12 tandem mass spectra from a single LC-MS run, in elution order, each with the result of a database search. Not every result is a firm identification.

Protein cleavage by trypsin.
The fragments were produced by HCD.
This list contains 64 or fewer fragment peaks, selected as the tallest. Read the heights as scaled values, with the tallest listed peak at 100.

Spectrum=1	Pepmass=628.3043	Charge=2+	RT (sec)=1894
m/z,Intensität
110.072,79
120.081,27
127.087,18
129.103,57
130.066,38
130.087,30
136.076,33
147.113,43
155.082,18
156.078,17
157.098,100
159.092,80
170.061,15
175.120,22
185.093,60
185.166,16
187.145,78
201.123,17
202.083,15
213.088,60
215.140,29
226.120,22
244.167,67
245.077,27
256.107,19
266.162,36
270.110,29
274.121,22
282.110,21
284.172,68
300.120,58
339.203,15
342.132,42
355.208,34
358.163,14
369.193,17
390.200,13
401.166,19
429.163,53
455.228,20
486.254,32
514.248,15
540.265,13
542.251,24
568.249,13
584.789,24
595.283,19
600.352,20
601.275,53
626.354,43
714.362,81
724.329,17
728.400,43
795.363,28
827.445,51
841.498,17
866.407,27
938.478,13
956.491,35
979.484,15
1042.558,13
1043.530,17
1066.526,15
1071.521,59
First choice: SPDELIDMAHK
Estimated probability: 0.99
Modifications: none
Elemental formula: C53H86N14O19S
Explained intensity: 55%
Neutral mass: 1254.594 Da
Residues whose order the peaks leave open: none
Assignments:
y1 +K 147.113
y2 +H 284.172
y3 +A 355.208
y4 +M 486.254
y5 +D 601.275
y6 +I 714.362
y7 +L 827.445
y8 +E 956.491
y9 +D 1071.521
y10(2+) +P 584.789
b2 +SP 185.093
b3 +D 300.120
b4 +E 429.163
b5 +L 542.251
y1-H2O 129.103
y1-NH3 130.087
y2-H2O 266.162
y8-H2O 938.478
b3-H2O 282.110
a2 157.098
a4 401.166
internal-PD 213.088
internal-DE 245.077
internal-PDE 342.132
internal-DEL 358.163
imm H 110.072

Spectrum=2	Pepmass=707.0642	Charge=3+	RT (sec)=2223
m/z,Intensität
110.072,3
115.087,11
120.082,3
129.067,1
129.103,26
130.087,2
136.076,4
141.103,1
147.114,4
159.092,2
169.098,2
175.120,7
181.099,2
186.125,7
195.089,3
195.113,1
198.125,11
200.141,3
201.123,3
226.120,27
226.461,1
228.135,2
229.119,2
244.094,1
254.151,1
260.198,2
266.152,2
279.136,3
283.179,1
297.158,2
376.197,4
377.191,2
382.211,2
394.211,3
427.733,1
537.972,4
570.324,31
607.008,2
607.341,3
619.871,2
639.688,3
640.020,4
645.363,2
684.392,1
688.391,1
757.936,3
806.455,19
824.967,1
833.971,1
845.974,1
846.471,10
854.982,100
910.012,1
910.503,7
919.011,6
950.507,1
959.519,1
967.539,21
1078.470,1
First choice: GKPQPPFEQVRPALSALQR
Estimated probability: 0.90
Modifications: none
Elemental formula: C95H155N29O26
Explained intensity: 65%
Neutral mass: 2118.171 Da
Residues whose order the peaks leave open: G1-K2, Q9-Q18
Assignments:
y1 +R 175.120
y11(2+) 619.871
y12(2+) +E 684.392
y13(2+) +F 757.936
y14(2+) +P 806.455
y15(2+) +P 854.982
y16(2+) +Q 919.011
y17(2+) +P 967.539
y17(3+) 645.363
b2 +GK 186.125
b3 +P 283.179
y15-H2O(2+) 845.974
y15-NH3(2+) 846.471
y16-H2O(2+) 910.012
y16-NH3(2+) 910.503
b2-NH3 169.098
b3-NH3 266.152
b4-NH3 394.211
internal-PP 195.113
internal-PQ-CO 198.125
internal-QV-CO 200.141
internal-LS 201.123
internal-PQ 226.120
internal-QV 228.135
imm F 120.082

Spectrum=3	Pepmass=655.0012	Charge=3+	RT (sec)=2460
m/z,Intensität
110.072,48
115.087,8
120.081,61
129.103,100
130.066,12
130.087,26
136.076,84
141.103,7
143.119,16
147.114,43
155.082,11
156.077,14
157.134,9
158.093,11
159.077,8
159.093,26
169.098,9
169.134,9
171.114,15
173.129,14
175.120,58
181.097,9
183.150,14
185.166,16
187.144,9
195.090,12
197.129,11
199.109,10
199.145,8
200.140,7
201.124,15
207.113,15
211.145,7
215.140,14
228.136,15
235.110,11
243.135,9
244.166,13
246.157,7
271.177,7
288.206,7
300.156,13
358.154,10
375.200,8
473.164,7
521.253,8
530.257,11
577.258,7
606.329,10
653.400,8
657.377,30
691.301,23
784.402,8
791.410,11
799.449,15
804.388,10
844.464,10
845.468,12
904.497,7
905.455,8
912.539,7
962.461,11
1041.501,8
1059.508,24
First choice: IGGAPPPSGGLPGTLNSDEAR
Estimated probability: 0.99
Modifications: none
Elemental formula: C83H135N25O30
Explained intensity: 25%
Neutral mass: 1961.982 Da
Residues whose order the peaks leave open: I1-G2, A4-P5, P6-G10, G13-T14, S17-D18
Assignments:
y1 +R 175.120
y2 +A 246.157
y3 +E 375.200
y5 +SD 577.258
y6 +N 691.301
y7 +L 804.388
y9 +GT 962.461
y10 +P 1059.508
y10(2+) 530.257
y16(2+) 784.402
b2 +IG 171.114
b3 +G 228.136
b10 791.410
b11 +L 904.497
y1-NH3 158.093
y10-H2O 1041.501
y10-H2O(2+) 521.253
a2 143.119
a3 200.140

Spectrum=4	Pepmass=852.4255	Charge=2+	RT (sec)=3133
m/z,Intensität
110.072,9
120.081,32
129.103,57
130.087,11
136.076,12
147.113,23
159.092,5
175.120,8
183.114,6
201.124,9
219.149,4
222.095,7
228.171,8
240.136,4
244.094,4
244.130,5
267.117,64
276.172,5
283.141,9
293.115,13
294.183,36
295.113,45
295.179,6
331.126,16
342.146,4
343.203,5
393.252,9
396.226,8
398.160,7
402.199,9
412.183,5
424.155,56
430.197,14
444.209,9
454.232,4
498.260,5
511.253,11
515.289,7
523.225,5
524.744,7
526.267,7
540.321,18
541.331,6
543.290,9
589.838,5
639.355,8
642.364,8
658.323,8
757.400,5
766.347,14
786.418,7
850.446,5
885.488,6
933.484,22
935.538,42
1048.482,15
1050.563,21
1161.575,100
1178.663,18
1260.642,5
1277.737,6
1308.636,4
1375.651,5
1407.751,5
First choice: ISGADVPMPYAANLER
Estimated probability: 0.90
Modifications: none
Elemental formula: C74H118N20O24S
Explained intensity: 20%
Neutral mass: 1702.836 Da
Residues whose order the peaks leave open: I1-S2, G3-A4, P7-M8, P9-E15
Assignments:
y1 +R 175.120
y8 933.484
y10 +PM 1161.575
y11 +V 1260.642
y12 +D 1375.651
b2 +IS 201.124
b5 +GAD 444.209
b2-H2O 183.114
b3-H2O 240.136
imm Y 136.076
Further peaks fit a co-eluting peptide: MYEVKDPNAIFVFK/2 at m/z 850.94, with y1 147.113, y2 294.183, b2 295.113, y3 393.252, b3 424.155, b4 523.225, y4 540.321, b6 766.347, y8 935.538, b9 1048.482, y9 1050.563, y10 1178.663, b11 1308.636

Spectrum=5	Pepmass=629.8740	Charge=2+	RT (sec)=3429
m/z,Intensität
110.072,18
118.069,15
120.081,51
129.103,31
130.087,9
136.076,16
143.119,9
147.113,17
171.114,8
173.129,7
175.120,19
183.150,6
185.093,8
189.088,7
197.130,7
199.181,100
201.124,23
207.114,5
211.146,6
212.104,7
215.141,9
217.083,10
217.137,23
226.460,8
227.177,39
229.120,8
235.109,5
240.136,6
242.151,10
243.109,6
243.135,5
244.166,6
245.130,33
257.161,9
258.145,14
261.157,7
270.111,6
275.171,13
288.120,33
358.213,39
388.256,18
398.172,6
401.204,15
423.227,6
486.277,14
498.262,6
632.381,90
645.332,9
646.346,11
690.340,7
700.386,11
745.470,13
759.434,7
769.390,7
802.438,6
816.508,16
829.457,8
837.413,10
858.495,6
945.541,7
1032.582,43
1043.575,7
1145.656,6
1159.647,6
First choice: ILSEALPFIQK
Estimated probability: 0.99
Modifications: none
Elemental formula: C60H99N13O16
Explained intensity: 68%
Neutral mass: 1257.733 Da
Residues whose order the peaks leave open: P7-F8
Assignments:
y1 +K 147.113
y2 +Q 275.171
y3 +I 388.256
y5 +PF 632.381
y6 +L 745.470
y7 +A 816.508
y8 +E 945.541
y9 +S 1032.582
y10 +L 1145.656
b2 +IL 227.177
y1-H2O 129.103
y1-NH3 130.087
y2-H2O 257.161
y2-NH3 258.145
a2 199.181
internal-LS-CO 173.129
internal-LP-CO 183.150
internal-SE-CO 189.088
internal-LS 201.124
internal-LP 211.146
internal-SE 217.083
internal-IQ 242.151
internal-PF 245.130
internal-SEA-H2O 270.111
internal-SEA 288.120
internal-LPF 358.213
internal-LSEA 401.204
imm F 120.081

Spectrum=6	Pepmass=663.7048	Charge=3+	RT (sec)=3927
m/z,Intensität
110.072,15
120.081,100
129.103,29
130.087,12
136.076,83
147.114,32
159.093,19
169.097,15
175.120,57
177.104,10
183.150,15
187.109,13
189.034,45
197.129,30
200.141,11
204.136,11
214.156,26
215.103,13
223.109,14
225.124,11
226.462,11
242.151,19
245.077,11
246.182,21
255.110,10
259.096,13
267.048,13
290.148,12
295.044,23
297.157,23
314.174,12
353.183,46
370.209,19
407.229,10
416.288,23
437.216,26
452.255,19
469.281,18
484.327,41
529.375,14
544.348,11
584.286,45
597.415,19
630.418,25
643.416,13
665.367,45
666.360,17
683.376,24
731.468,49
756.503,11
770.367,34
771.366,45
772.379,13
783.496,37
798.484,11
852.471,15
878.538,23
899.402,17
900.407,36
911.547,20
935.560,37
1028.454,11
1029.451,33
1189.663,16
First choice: QLQVVDVGGGTGFTTLGIVK
Estimated probability: 0.99
Modifications: none
Elemental formula: C89H149N23O28
Explained intensity: 40%
Neutral mass: 1988.093 Da
Residues whose order the peaks leave open: Q1-L2, V5-D6, V7-T11, G17-I18
Assignments:
y1 +K 147.114
y2 +V 246.182
y4 +GI 416.288
y5 +L 529.375
y6 +T 630.418
y7 +T 731.468
y8 +F 878.538
y9 +G 935.560
b2 +QL 242.151
b3 +Q 370.209
b4 +V 469.281
b6 +VD 683.376
y1-H2O 129.103
y1-NH3 130.087
y13-H2O 1189.663
b2-NH3 225.124
b3-NH3 353.183
b4-NH3 452.255
b6-H2O 665.367
a2 214.156
internal-VVD 314.174
imm F 120.081

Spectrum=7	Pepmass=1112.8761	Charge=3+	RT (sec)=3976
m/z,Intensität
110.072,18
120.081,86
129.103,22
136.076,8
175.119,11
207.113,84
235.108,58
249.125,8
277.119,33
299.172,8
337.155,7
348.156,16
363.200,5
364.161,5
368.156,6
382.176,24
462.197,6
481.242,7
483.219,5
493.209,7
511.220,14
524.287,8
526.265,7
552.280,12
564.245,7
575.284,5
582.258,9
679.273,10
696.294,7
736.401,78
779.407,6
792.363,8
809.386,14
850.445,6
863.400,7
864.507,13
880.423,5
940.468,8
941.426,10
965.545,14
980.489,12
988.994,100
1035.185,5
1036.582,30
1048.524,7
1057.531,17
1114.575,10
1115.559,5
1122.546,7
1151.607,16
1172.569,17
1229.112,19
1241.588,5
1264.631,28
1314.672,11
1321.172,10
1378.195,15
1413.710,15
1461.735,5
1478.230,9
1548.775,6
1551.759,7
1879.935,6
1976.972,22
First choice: SFFEANLALTEHPPSFSFYDATKPIYTSR
Estimated probability: 0.99
Modifications: none
Elemental formula: C156H222N36O46
Explained intensity: 87%
Neutral mass: 3335.606 Da
Residues whose order the peaks leave open: S1-F2, T10-E11, P14-F16, T22-K23, P24-I25, T27-S28
Assignments:
y1 +R 175.119
y3 +TS 363.200
y4 +Y 526.265
y6 +PI 736.401
y8 +TK 965.545
y9 +A 1036.582
y10 +D 1151.607
y11 +Y 1314.672
y12 +F 1461.735
y13 +S 1548.775
y16 +PSF 1879.935
y16(2+) 940.468
y17 +P 1976.972
y17(2+) 988.994
y18(2+) +H 1057.531
y20(2+) +TE 1172.569
y21(2+) +L 1229.112
y22(2+) +A 1264.631
y23(2+) +L 1321.172
y24(2+) +N 1378.195
y25(2+) +A 1413.710
y26(2+) +E 1478.230
y27(2+) +F 1551.759
b2 +SF 235.108
b3 +F 382.176
b4 +E 511.220
b5 +A 582.258
b7 +NL 809.386
b8 +A 880.423
y17-NH3(2+) 980.489
y18-H2O(2+) 1048.524
b4-H2O 493.209
b5-H2O 564.245
b6-NH3 679.273
b7-NH3 792.363
b8-NH3 863.400
a2 207.113
internal-FE-CO 249.125
internal-FE 277.119
internal-ANL 299.172
internal-FEA 348.156
internal-EHP 364.161
internal-TEH 368.156
internal-FEAN 462.197
internal-LTEH 481.242
imm H 110.072
imm F 120.081
imm Y 136.076

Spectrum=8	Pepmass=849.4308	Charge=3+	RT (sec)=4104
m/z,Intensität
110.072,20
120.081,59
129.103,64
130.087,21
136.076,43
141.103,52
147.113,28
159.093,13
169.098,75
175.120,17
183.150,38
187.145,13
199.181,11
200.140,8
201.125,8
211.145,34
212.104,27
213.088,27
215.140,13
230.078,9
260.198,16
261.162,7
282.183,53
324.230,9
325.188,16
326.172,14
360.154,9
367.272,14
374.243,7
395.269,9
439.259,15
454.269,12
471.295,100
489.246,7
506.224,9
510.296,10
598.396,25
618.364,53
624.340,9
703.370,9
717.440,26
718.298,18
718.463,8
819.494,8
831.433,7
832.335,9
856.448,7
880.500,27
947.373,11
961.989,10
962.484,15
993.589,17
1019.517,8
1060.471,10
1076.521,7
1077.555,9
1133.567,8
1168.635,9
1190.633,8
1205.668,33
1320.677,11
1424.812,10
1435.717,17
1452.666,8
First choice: APLIDNPDFKDDPDLYVFPNLK
Estimated probability: 0.99
Modifications: none
Elemental formula: C119H176N26O36
Explained intensity: 76%
Neutral mass: 2545.271 Da
Residues whose order the peaks leave open: A1-P2, P7-K10, P13-D14
Assignments:
y1 +K 147.113
y2 +L 260.198
y3 +N 374.243
y4 +P 471.295
y5 +F 618.364
y6 +V 717.440
y7 +Y 880.500
y8 +L 993.589
y10 +PD 1205.668
y12 +DD 1435.717
y16(2+) 961.989
y18(2+) +DN 1076.521
b2 +AP 169.098
b3 +L 282.183
b4 +I 395.269
b5 +D 510.296
b6 +N 624.340
y1-H2O 129.103
y1-NH3 130.087
y4-NH3 454.269
a2 141.103
a4 367.272
internal-PL-CO 183.150
internal-PL 211.145
internal-NP 212.104
internal-PD 213.088
internal-DN 230.078
internal-PLI 324.230
internal-PNL 325.188
internal-PDL 326.172
internal-PLID 439.259
internal-DFKD 506.224
imm F 120.081
imm Y 136.076
y16(2+) 13C 962.484

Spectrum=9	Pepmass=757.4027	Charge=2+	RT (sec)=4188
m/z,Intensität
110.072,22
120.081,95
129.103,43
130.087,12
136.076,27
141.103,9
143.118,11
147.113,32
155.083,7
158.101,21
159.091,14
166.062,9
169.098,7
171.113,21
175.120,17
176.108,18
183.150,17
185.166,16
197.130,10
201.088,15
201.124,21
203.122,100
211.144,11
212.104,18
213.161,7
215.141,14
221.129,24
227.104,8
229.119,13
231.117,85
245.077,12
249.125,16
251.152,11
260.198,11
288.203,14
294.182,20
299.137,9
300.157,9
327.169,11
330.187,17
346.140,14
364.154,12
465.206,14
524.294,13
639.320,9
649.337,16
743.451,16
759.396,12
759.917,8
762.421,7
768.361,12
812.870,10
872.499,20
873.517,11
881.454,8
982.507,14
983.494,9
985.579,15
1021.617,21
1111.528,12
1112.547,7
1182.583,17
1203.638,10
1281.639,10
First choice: FTDEPGFYLAILK
Estimated probability: 0.90
Modifications: none
Elemental formula: C74H108N14O20
Explained intensity: 36%
Neutral mass: 1512.791 Da
Residues whose order the peaks leave open: F1-T2, P5-I11
Assignments:
y1 +K 147.113
y2 +L 260.198
y9 1021.617
b2 +FT 249.125
b3 +D 364.154
y1-H2O 129.103
y1-NH3 130.087
b2-H2O 231.117
b3-H2O 346.140
a2 221.129
internal-PGFYLA 649.337
imm F 120.081
imm Y 136.076

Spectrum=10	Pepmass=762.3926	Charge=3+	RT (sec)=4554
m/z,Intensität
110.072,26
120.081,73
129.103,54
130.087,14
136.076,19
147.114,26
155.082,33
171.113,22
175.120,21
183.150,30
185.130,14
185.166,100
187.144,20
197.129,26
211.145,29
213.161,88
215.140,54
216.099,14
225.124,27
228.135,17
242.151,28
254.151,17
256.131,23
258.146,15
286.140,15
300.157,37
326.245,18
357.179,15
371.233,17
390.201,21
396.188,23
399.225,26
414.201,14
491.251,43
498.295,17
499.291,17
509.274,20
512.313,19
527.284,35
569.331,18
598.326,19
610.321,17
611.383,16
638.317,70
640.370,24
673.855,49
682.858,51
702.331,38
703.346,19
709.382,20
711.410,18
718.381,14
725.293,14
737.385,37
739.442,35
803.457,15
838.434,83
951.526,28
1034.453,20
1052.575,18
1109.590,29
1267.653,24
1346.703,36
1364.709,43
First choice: ITLDVPSELVALSNMPAEEEK
Estimated probability: 0.60
Lower-ranked matches: another sequence or form, probability 0.40
Neutral mass: 2284.156 Da
Assignments:
y1 +K 147.114
y6 702.331
y9 +SNM 1034.453
b2 +IT 215.140
y1-H2O 129.103
y1-NH3 130.087
y2-H2O 258.146
b2-H2O 197.129
a2 187.144
Further peaks fit a co-eluting peptide: LVIADVAGLAPGTGTLTVFTNEK/3 at m/z 763.09, with b2 213.161, b3 326.245, y3 390.201, y5 638.317, y6 737.385, y7 838.434, y10 1109.590, y12 1267.653, y13 1364.709

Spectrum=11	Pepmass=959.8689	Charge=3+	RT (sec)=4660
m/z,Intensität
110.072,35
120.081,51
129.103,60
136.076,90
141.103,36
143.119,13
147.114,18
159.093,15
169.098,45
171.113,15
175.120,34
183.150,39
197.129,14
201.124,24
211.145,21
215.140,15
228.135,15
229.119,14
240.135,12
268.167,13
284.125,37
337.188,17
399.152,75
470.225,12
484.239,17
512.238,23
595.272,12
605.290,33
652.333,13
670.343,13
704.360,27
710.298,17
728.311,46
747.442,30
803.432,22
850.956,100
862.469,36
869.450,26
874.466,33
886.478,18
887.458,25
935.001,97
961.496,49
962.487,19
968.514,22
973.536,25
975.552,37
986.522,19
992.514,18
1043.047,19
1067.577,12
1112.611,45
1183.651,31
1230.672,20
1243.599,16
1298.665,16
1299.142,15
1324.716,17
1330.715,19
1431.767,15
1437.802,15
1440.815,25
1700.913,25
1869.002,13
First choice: VEKPTLSNINLDIPIGSLVAVVGGTGEGK
Estimated probability: 0.90
Modifications: none
Elemental formula: C127H217N33O42
Explained intensity: 18%
Neutral mass: 2876.585 Da
Residues whose order the peaks leave open: V1-E2, K3-D12, P14-I15, G16-L18, G23-G28
Assignments:
y1 +K 147.114
y7 605.290
y8 +V 704.360
y9 +V 803.432
y10 +A 874.466
y11 +V 973.536
y14 +GSL 1230.672
y16 +PI 1440.815
b2 +VE 229.119
b12 1324.716
b13 +I 1437.802
y1-H2O 129.103
a2 201.124

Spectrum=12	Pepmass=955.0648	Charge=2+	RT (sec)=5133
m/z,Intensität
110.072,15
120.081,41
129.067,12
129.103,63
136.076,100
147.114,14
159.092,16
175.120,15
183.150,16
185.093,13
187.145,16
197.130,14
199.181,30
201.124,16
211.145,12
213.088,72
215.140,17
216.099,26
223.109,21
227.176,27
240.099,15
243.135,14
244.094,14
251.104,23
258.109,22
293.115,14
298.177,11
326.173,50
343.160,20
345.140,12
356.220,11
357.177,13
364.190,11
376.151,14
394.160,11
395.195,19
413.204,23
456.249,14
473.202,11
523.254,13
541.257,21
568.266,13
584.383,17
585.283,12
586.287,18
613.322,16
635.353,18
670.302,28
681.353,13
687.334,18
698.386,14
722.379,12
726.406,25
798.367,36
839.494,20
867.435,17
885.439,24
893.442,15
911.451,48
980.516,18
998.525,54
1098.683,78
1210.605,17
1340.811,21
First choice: ILENVEIPSSVLELLIK
Estimated probability: 0.90
Modifications: none
Elemental formula: C88H153N19O27
Explained intensity: 18%
Neutral mass: 1908.115 Da
Residues whose order the peaks leave open: N4-V5, E6-I7, P8-I16
Assignments:
y1 +K 147.114
y10 1098.683
y12 +EI 1340.811
b2 +IL 227.176
b3 +E 356.220
y1-H2O 129.103
b6-NH3 681.353
a2 199.181